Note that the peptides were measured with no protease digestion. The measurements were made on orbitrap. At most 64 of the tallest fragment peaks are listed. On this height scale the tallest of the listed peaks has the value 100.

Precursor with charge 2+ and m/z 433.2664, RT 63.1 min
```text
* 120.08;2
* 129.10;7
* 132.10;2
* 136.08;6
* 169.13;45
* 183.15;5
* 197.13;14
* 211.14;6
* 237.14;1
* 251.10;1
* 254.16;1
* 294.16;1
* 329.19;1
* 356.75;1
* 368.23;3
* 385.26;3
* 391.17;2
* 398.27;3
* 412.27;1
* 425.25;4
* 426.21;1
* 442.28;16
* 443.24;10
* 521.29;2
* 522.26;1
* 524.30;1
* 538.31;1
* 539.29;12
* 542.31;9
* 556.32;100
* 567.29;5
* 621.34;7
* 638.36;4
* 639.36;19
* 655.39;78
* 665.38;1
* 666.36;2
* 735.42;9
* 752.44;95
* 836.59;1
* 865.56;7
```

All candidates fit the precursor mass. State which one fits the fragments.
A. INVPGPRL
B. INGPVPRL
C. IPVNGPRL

Best fit: C
Count of matched b and y ions: 4 for A, 3 for B and 7 for C.

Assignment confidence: confident, 99%
Peak labels:
y1: 132.10
y3: 385.26
y4: 442.28
y5: 556.32
y6: 655.39
y7: 752.44
b2: 211.14
y3-NH3: 368.23
y4-NH3: 425.25
y5-NH3: 539.29
y6-NH3: 638.36
y7-NH3: 735.42
a2: 183.15
int(PV-CO): 169.13
int(PV): 197.13
int(PR): 254.16
int(PVNGPR): 621.34